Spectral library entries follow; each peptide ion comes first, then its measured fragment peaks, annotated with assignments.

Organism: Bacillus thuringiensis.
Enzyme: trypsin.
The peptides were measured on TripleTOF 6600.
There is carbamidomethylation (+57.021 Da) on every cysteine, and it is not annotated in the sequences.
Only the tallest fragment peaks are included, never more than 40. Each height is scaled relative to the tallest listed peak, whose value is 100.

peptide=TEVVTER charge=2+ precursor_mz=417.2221
101.071 2
102.055 2 immonium E
110.071 5
120.081 3
129.102 5
130.073 3
140.069 7
141.070 2
158.084 2
159.079 3
168.067 6
170.054 2
171.149 2
173.126 2
175.117 7 y(1)
185.093 5
186.087 3
187.074 2
203.102 31 a(2)
213.088 3 b(2)-H2O
231.098 37 b(2)
304.160 2 y(2)
313.155 2
330.166 4 b(3)
331.168 5
388.183 2 y(3)-NH3
405.208 13 y(3)
406.213 14
452.258 3
487.272 2
504.277 20 y(4)
505.280 37
587.326 2
603.345 30 y(5)
604.350 100
634.344 2
688.210 2
715.381 5
733.392 14
816.426 2
Chance of being right: 0.99